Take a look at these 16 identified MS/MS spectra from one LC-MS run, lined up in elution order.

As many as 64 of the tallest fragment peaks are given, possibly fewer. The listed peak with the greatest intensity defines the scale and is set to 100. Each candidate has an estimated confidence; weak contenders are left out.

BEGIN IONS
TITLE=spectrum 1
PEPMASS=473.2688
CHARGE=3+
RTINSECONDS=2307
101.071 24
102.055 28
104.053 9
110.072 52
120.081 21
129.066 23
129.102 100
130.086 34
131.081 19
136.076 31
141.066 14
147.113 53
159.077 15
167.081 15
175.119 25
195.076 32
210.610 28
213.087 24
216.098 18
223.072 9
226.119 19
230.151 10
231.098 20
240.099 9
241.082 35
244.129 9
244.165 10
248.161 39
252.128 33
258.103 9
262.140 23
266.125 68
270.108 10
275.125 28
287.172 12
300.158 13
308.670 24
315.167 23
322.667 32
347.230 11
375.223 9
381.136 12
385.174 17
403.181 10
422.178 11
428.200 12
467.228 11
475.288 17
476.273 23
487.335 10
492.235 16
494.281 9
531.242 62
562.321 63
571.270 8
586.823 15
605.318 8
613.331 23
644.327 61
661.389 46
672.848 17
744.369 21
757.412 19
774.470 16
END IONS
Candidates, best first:
1. HHQQLLVSGAVTK (99%)
Identified fragments: y1-H2O at 129.102; b4 2+ at 266.125; y6 at 562.321; b4 at 531.242; b5 at 644.327; y1 at 147.113; H immonium at 110.072; y7 at 661.389; y2 at 248.161; y1-NH3 at 130.086; b5 2+ at 322.667; b2 at 275.125; Q immonium at 101.071; int. GA at 129.066; int. VSGA at 315.167; int. VSG-H2O at 226.119; b6 at 757.412; int. SGA at 216.098; y5 at 475.288; b3-H2O at 385.174; y8 at 774.470; y3 at 347.230; b3 at 403.181; y2-H2O at 230.151; int. VSG at 244.129

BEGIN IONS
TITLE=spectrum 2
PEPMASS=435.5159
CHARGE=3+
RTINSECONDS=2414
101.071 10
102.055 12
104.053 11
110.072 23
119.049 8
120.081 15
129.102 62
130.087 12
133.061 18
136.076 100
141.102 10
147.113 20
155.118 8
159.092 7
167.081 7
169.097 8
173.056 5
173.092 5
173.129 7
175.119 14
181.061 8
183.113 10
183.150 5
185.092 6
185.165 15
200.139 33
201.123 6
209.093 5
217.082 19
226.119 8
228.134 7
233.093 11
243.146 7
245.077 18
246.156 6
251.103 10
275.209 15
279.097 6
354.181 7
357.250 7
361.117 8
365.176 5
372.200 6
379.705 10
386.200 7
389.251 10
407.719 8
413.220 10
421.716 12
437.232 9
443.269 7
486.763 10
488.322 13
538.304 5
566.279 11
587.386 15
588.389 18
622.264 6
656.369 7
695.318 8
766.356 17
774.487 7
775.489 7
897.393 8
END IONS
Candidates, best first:
1. YDEMAEC(+57.02)MKK (99%)
Identified fragments: Y immonium at 136.076; y1-H2O at 129.102; y1 at 147.113; y6 at 766.356; y2 at 275.209; y1-NH3 at 130.087; E immonium at 102.055; y4 at 566.279; M immonium at 104.053; a2 at 251.103; y7 at 897.393; y5 at 695.318; int. AEC(+57.02) at 361.117; b2 at 279.097

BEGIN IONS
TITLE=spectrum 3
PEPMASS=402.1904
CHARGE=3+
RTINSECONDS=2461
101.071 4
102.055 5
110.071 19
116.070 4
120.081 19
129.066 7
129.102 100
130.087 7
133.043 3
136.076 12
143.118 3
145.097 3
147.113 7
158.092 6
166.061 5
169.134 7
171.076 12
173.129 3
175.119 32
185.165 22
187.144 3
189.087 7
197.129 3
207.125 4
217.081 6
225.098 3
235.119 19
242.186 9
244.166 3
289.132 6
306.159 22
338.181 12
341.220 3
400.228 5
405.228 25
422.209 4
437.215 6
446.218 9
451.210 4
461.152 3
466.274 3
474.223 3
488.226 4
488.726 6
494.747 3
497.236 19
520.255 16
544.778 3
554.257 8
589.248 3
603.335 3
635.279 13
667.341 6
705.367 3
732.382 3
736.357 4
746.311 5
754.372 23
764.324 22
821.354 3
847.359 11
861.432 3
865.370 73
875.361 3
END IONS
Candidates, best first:
1. TDPHSISEYR (99%)
Identified fragments: y1 at 175.119; y6 at 754.372; H immonium at 110.071; Y immonium at 136.076; y2 at 338.181; y7 2+ at 446.218; y4 at 554.257; a2 at 189.087; y1-NH3 at 158.092; y7-H2O 2+ at 437.215; b2 at 217.081; y5 at 667.341; E immonium at 102.055; y6-H2O at 736.357; y8 2+ at 494.747

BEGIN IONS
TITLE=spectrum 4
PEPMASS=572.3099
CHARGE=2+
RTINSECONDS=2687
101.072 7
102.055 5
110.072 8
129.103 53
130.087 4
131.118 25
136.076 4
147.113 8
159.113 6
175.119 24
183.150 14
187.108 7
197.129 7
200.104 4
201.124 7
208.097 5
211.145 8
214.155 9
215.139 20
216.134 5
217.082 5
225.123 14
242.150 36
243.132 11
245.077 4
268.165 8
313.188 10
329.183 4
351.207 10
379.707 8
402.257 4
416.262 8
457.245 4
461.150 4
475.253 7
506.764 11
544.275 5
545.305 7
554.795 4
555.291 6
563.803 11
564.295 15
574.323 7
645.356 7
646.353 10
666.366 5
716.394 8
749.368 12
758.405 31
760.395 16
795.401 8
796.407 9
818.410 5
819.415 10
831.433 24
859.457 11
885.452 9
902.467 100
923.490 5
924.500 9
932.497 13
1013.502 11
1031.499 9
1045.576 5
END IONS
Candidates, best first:
1. LQAANTELQR (99%)
Identified fragments: y8 at 902.467; b2 at 242.150; y1 at 175.119; y7 at 831.433; y6 at 760.395; b2-NH3 at 225.123; y9-NH3 at 1013.502; p-NH3 2+ at 563.803; y9-H2O 2+ at 506.764; y5 at 646.353; b3 at 313.188; a2 at 214.155; y8-NH3 at 885.452; y3 at 416.262; y4 at 545.305; Q immonium at 101.072; E immonium at 102.055; int. QA at 200.104
Likely interfering peptide: IEGEAAVEQAK (2+), giving y1 at 147.113; b2 at 243.132; y4 at 475.253; y5 at 574.323; y6 at 645.356; y7 at 716.394; y10 at 1031.499

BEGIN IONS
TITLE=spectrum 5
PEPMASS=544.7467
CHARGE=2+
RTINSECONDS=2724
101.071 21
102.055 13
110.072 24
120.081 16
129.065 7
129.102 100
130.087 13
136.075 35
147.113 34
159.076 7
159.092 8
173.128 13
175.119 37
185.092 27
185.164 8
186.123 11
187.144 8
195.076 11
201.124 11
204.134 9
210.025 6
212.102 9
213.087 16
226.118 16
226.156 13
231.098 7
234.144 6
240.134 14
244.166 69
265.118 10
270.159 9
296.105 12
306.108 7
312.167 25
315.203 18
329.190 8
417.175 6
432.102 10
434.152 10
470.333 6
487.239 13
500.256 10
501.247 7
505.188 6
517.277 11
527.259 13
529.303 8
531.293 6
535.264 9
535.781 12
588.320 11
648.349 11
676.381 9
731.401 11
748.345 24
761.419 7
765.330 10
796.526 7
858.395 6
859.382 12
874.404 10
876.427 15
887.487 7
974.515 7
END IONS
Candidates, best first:
1. DPQC(+57.02)C(+57.02)LAPK (99%)
Identified fragments: y1-H2O at 129.102; y2 at 244.166; y1 at 147.113; a2 at 185.092; y6 at 748.345; Q immonium at 101.071; y3 at 315.203; b2 at 213.087; y2-H2O at 226.156; y8 2+ at 487.239; y1-NH3 at 130.087; y7-NH3 at 859.382; y5 at 588.320; b2-H2O at 195.076; int. C(+57.02)C(+57.02)L at 434.152; int. C(+57.02)C(+57.02)LA at 505.188

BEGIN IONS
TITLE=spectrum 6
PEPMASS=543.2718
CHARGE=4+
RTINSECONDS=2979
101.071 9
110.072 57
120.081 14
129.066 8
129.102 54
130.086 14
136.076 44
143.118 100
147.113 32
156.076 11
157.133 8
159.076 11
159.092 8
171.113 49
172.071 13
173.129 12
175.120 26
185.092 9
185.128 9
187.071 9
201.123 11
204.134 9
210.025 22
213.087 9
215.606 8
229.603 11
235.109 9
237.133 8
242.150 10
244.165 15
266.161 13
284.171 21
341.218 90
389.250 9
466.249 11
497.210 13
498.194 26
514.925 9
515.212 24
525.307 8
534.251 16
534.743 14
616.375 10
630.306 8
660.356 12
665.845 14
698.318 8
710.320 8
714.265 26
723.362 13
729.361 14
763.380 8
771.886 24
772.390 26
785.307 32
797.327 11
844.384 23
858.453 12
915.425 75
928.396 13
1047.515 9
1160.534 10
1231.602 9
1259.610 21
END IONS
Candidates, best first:
1. QSNQGIPDAQTNRDYVVHK (90%)
Identified fragments: H immonium at 110.072; y1-H2O at 129.102; Y immonium at 136.076; y1 at 147.113; b5-NH3 at 498.194; y13 2+ isotope at 772.390; y13 2+ at 771.886; y2 at 284.171; y11 2+ at 665.845; y1-NH3 at 130.086; y2-H2O at 266.161; b5-H2O at 497.210; y12 2+ at 723.362; a1 at 101.071; y13 3+ at 514.925

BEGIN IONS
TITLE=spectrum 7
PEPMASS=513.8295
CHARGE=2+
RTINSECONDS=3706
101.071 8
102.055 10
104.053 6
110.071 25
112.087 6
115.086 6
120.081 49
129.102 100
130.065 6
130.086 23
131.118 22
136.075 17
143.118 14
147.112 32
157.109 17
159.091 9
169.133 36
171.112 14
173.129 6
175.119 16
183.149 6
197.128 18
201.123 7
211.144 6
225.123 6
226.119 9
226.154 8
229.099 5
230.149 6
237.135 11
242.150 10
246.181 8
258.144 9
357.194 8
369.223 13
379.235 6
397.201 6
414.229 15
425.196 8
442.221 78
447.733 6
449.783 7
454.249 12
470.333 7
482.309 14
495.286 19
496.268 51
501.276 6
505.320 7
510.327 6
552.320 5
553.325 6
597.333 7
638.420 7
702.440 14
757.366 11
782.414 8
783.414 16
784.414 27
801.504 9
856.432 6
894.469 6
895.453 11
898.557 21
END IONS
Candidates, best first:
1. KPVISLIEK (90%)
Identified fragments: y1-H2O at 129.102; y1 at 147.112; y1-NH3 at 130.086; y8 at 898.557; y6 at 702.440; E immonium at 102.055; y2-H2O at 258.144; y7 at 801.504; b2 at 226.154; b6 at 638.420; p-NH3 2+ at 505.320; y8 2+ at 449.783; b4-NH3 2+ at 211.144

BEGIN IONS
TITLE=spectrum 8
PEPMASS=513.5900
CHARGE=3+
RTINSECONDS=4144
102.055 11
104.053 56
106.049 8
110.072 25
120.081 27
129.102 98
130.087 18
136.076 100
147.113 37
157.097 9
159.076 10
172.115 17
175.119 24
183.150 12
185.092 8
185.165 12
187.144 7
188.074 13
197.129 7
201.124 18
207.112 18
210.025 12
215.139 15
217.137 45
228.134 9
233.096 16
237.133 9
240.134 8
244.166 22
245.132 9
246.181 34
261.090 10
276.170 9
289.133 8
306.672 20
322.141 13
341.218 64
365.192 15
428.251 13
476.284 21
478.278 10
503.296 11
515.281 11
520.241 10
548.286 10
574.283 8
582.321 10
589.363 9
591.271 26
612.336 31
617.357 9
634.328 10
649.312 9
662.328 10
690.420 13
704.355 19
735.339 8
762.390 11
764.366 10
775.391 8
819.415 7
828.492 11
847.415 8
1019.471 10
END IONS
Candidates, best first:
1. MLFKEDYPSSPPK (99%)
Identified fragments: Y immonium at 136.076; y1-H2O at 129.102; y3 at 341.218; M immonium at 104.053; a2 at 217.137; y1 at 147.113; y6 at 612.336; F immonium at 120.081; y2 at 244.166; y6 2+ at 306.672; y12 2+ at 704.355; y1-NH3 at 130.087; y4 at 428.251; E immonium at 102.055; y5 at 515.281; b6 at 764.366; y9 at 1019.471; int. FKED at 520.241; b2 at 245.132; int. FK at 276.170; int. PS-CO at 157.097; int. PS at 185.092; y7 at 775.391; y10 2+ at 574.283

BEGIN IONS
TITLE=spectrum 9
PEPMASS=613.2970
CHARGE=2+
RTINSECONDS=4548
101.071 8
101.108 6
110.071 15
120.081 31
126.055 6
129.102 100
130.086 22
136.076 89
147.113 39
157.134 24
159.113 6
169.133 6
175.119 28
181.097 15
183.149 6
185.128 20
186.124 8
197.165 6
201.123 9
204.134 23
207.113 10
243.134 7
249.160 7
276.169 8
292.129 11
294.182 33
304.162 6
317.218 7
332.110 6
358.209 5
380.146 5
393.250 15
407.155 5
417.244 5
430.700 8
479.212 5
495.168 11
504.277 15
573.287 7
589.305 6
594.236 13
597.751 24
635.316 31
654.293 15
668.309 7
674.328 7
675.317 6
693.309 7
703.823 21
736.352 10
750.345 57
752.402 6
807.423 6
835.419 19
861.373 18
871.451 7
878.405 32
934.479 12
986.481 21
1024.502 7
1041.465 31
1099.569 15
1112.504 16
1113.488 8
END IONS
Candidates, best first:
1. LAYQDMSIER (99%)
Identified fragments: Y immonium at 136.076; y6 at 750.345; y7 at 878.405; y8 at 1041.465; y5 at 635.316; y1 at 175.119; a2 at 157.134; b2 at 185.128; y7-NH3 at 861.373; y9 at 1112.504; y4 at 504.277; y7-H2O 2+ at 430.700; Q immonium at 101.071; y2 at 304.162; y3 at 417.244; int. YQD at 407.155

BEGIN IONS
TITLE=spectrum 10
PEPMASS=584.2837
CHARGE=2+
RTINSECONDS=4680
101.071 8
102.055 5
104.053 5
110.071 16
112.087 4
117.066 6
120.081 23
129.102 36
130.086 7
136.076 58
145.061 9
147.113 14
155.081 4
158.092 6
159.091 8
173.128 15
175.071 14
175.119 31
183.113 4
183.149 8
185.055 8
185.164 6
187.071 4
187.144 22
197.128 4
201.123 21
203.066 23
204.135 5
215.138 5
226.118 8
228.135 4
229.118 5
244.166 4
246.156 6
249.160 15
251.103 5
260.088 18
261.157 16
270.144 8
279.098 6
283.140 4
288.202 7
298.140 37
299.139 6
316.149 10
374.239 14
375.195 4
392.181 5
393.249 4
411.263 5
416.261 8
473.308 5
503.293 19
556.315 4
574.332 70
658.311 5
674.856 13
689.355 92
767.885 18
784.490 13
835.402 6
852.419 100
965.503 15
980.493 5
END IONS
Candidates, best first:
1. DSLYDASQLR (99%)
Identified fragments: y7 at 852.419; y6 at 689.355; y5 at 574.332; Y immonium at 136.076; b3-H2O at 298.140; y1 at 175.119; b2 at 203.066; int. SL at 201.123; y4 at 503.293; int. SL-CO at 173.128; y8 at 965.503; a2 at 175.071; b3 at 316.149; y3 at 416.261; b2-H2O at 185.055; Q immonium at 101.071; y2 at 288.202; y1-NH3 at 158.092; int. YD at 279.098; int. LYD at 392.181; int. YD-CO at 251.103; R-NH3 immonium at 112.087; int. SL-H2O at 183.113; y5-H2O at 556.315; int. DA at 187.071

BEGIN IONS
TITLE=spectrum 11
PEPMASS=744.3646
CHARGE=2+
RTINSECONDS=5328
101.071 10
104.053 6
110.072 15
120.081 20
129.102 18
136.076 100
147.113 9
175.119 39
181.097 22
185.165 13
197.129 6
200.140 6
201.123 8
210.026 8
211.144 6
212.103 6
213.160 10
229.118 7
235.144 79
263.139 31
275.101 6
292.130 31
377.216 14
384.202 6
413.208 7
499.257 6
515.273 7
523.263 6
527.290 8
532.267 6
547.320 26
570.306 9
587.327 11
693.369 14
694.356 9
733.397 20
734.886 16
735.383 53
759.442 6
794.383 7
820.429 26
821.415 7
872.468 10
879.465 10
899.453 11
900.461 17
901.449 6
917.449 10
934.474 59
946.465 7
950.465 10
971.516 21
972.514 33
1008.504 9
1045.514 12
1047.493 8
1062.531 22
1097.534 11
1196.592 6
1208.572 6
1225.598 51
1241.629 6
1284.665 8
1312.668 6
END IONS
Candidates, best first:
1. YVYQNSWGLTTR (99%)
Identified fragments: Y immonium at 136.076; a2 at 235.144; y8 at 934.474; y10 at 1225.598; y1 at 175.119; int. YQ at 292.130; b2 at 263.139; y7 at 820.429; y5 at 547.320; y9 at 1062.531; y6 at 733.397; y3 at 377.216; y9-NH3 at 1045.514; Q immonium at 101.071; y8-NH3 at 917.449; y10-NH3 at 1208.572

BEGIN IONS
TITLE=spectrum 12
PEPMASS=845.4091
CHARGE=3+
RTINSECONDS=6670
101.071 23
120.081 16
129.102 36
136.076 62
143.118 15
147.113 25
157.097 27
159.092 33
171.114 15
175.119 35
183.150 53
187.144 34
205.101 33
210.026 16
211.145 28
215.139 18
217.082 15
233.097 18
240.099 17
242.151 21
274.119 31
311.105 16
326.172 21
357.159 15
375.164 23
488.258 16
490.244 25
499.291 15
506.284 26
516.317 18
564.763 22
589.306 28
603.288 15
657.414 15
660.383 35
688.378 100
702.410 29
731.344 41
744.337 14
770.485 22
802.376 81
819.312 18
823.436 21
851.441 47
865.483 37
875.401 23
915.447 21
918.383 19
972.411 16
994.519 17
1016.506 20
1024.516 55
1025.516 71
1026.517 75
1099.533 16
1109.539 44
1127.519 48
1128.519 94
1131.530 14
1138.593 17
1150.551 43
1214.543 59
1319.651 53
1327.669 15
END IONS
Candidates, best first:
1. LQNDFENQLISTDTLAQDNQAR (90%)
Identified fragments: y7 at 802.376; y6 at 731.344; y1 at 175.119; Q immonium at 101.071; b2 at 242.151; y8 at 915.447; y9 at 1016.506; F immonium at 120.081; y4 at 488.258; b8-NH3 at 972.411; y5 at 603.288; y10 at 1131.530
Likely interfering peptide: RGFEVVYM(+15.99)TDPIDEYSVQQLK (3+), giving y1 at 147.113; b4 at 490.244; y4 at 516.317; b5 at 589.306; b6 at 688.378; y6 at 702.410; b7 at 851.441; y7 at 865.483; y8 at 994.519

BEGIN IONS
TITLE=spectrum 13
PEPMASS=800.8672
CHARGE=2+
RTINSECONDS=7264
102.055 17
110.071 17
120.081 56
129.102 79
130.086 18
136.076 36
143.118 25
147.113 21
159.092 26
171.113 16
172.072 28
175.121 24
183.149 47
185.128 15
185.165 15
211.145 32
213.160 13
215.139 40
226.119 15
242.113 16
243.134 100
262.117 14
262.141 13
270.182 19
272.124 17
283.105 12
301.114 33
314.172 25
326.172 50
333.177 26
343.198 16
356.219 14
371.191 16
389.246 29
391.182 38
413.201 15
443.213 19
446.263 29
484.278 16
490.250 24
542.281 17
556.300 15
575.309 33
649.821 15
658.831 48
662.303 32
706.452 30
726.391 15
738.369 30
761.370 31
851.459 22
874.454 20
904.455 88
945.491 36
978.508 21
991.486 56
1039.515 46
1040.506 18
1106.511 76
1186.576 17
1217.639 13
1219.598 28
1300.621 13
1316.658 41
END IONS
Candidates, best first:
1. NGENFGMLYELADK (99%)
Identified fragments: y1-H2O at 129.102; F immonium at 120.081; y9 at 1039.515; Y immonium at 136.076; b3 at 301.114; y5 at 575.309; y6 at 738.369; y4 at 446.263; b2 at 172.072; y3 at 333.177; int. ELA at 314.172; y7 at 851.459; y1 at 147.113; y1-NH3 at 130.086; E immonium at 102.055; y10 at 1186.576; y2 at 262.141; y11 at 1300.621; b3-H2O at 283.105

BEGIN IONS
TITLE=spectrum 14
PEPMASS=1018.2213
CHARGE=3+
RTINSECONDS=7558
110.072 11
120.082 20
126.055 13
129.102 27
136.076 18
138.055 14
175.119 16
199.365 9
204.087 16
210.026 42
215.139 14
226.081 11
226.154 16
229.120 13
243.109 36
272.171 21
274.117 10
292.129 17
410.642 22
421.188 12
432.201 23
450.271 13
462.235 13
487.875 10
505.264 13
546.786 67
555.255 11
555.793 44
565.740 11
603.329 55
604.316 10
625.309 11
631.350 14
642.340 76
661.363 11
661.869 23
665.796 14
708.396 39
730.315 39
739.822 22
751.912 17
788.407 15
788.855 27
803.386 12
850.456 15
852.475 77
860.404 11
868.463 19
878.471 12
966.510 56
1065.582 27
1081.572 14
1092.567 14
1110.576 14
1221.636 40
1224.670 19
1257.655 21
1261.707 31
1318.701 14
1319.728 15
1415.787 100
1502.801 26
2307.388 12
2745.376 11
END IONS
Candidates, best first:
1. NQPKPTTLETIVVESPGPVVNPLPIC(+57.02)PR (99%)
Identified fragments: y13 at 1415.787; y7 at 852.475; y5 at 642.340; b10-H2O 2+ at 546.786; y8 at 966.510; b11-H2O 2+ at 603.329; b10 2+ at 555.793; y13 2+ at 708.396; b2 at 243.109; y11 at 1261.707; y9 at 1065.582; y14 at 1502.801; b12 2+ at 661.869; y3 at 432.201; y2 at 272.171; y14 2+ at 751.912; int. PK at 226.154; y1 at 175.119; b10-H2O at 1092.567; b10 at 1110.576; y11 2+ at 631.350; int. TL at 215.139; int. PGPVV at 450.271; int. VE at 229.120; b9 2+ at 505.264; b2-NH3 at 226.081; y5-NH3 at 625.309

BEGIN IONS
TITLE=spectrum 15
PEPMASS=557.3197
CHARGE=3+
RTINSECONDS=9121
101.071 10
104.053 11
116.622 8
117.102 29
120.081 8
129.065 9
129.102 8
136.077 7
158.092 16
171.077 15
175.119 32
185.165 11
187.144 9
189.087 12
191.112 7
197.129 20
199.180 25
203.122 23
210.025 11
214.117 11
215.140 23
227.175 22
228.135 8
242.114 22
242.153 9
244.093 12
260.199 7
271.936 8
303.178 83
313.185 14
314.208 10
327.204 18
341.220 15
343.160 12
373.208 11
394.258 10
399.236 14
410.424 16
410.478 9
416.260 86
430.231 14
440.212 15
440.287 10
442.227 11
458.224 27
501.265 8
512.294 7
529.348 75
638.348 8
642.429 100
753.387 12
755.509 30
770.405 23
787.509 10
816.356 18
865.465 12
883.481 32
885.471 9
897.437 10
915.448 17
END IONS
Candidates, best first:
1. STALQEADVILLLGAR (99%)
Identified fragments: y6 at 642.429; y4 at 416.260; y3 at 303.178; y5 at 529.348; y1 at 175.119; y7 at 755.509; int. IL-CO at 199.180; int. IL at 227.175; b3-H2O at 242.114; b9 at 915.448; y1-NH3 at 158.092; b2-H2O at 171.077; int. ALQ at 313.185; y4-NH3 at 399.236; b2 at 189.087; int. ALQE at 442.227; b4 at 373.208; Q immonium at 101.071; b9-H2O at 897.437; int. GA at 129.065; b5 at 501.265

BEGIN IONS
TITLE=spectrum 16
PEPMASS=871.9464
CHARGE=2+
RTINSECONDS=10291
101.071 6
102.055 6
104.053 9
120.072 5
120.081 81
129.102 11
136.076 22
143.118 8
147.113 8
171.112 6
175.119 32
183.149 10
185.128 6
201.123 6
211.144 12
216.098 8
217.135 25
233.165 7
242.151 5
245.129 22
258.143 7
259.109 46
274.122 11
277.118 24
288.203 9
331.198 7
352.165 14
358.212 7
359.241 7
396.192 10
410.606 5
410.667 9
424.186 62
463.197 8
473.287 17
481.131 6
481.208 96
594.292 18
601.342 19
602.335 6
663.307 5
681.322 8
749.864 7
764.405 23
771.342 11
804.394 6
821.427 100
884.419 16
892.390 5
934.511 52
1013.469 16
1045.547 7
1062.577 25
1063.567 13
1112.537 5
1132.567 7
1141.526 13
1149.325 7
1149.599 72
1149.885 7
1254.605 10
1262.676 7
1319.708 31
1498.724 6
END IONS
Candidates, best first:
1. (+42.01)-SFFGLSQLGYQNAIR (99%)
Identified fragments: y7 at 821.427; b4 at 481.208; F immonium at 120.081; y10 at 1149.599; b3 at 424.186; y8 at 934.511; b2-H2O at 259.109; y1 at 175.119; y12 at 1319.708; y9 at 1062.577; b2 at 277.118; y6 at 764.405; Y immonium at 136.076; y5 at 601.342; b5 at 594.292; y4 at 473.287; int. FFG at 352.165; a3 at 396.192; y2 at 288.203; b4-H2O at 463.197; b6 at 681.322; int. SQ at 216.098; int. GL-CO at 143.118; y9-NH3 at 1045.547; y3 at 359.241; y11 at 1262.676; y10-NH3 at 1132.567; int. GLS at 258.143; int. LS at 201.123; int. GL at 171.112; y7-NH3 at 804.394; int. AI at 185.128; a1 at 102.055; Q immonium at 101.071; int. QL at 242.151

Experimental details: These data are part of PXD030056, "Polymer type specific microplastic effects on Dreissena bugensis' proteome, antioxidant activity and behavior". Organism(s): Dreissena rostriformis bugensis. Sample conditions: material: digestive gland. Proteolysis was carried out with trypsin. Data acquired on Q Exactive HF-X.